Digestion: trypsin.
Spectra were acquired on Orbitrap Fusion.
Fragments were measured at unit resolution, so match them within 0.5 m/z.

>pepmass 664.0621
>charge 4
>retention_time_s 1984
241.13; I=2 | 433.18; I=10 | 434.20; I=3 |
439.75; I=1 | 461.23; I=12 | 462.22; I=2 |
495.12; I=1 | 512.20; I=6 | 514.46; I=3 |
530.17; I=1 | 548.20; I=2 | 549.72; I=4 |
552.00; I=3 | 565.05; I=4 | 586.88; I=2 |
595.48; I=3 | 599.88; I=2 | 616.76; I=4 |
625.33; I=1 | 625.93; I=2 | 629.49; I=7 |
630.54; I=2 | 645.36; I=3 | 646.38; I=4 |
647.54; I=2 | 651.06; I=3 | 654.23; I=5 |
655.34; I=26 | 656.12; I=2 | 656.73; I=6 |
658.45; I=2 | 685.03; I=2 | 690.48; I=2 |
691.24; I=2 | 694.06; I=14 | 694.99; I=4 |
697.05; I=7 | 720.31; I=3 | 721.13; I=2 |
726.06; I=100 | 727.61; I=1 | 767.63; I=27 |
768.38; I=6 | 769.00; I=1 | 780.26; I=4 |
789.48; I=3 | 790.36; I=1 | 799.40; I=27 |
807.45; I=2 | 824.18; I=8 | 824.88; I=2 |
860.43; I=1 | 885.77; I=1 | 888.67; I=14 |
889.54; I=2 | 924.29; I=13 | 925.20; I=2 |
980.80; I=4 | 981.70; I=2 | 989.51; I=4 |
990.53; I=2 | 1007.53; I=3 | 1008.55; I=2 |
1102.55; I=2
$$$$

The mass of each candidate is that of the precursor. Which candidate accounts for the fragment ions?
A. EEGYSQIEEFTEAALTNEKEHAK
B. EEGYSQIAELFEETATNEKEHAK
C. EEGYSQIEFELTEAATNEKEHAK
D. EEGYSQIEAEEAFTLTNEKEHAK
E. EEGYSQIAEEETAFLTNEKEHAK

B fits best.

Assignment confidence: 0.99
Assignments:
y(11)++ 629.49
y(12)++ 694.06
y(13)++ 767.63
y(14)++ 824.18
y(15)++ 888.67
y(16)++ 924.29
y(19)+++ 726.06
y(21)+++ 799.40
b(9) 1007.53
b(4)-H2O 461.23
b(5)-H2O 548.20
b(9)-H2O 989.51
b(10)-H2O 1102.55
b(4)-H2O iso1 462.22
b(9)-H2O iso1 990.53
b(9) iso1 1008.55